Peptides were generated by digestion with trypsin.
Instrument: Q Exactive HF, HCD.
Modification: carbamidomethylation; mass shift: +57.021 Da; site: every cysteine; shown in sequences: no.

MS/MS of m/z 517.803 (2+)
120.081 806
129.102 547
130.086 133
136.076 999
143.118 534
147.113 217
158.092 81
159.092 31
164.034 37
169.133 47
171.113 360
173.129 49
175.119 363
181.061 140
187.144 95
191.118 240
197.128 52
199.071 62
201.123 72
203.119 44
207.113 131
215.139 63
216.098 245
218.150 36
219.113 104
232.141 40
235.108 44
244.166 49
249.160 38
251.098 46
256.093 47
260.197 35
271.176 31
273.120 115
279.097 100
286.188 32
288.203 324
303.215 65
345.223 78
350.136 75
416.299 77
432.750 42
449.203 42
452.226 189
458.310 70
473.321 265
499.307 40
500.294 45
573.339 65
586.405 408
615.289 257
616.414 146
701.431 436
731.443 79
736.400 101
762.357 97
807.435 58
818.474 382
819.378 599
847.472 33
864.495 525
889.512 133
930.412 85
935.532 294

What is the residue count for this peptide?
Number of residues: 9.

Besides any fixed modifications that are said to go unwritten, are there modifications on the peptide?
No reportable modification.

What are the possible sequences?
VAYDLGLRK
Confidence in the match: very strong, 99%

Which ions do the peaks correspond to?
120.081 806 n/a
129.102 547 y1-H2O+
130.086 133 y1-NH3+
136.076 999 Imm-Y
143.118 534 a2+
147.113 217 y1+
158.092 81 n/a
159.092 31 n/a
164.034 37 n/a
169.133 47 n/a
171.113 360 b2+
173.129 49 n/a
175.119 363 n/a
181.061 140 n/a
187.144 95 n/a
191.118 240 n/a
197.128 52 n/a
199.071 62 n/a
201.123 72 n/a
203.119 44 n/a
207.113 131 int AY-CO
215.139 63 n/a
216.098 245 n/a
218.150 36 n/a
219.113 104 n/a
232.141 40 n/a
235.108 44 int AY
244.166 49 n/a
249.160 38 n/a
251.098 46 n/a
256.093 47 n/a
260.197 35 n/a
271.176 31 n/a
273.120 115 n/a
279.097 100 int YD
286.188 32 y2-NH3+
288.203 324 n/a
303.215 65 y2+
345.223 78 n/a
350.136 75 int AYD
416.299 77 y3+
432.750 42 y7++
449.203 42 b4+
452.226 189 n/a
458.310 70 n/a
473.321 265 y4+
499.307 40 n/a
500.294 45 n/a
573.339 65 n/a
586.405 408 y5+
615.289 257 n/a
616.414 146 n/a
701.431 436 y6+
731.443 79 n/a
736.400 101 n/a
762.357 97 n/a
807.435 58 n/a
818.474 382 n/a
819.378 599 n/a
847.472 33 y7-NH3+
864.495 525 y7+
889.512 133 n/a
930.412 85 n/a
935.532 294 y8+

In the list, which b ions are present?
b2 and b4.

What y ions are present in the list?
y1, y2, y3, y4, y5, y6, y7 and y8.

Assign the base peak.
The peak at m/z 136.076 is the ion Imm-Y, which here means the immonium ion of tyrosine.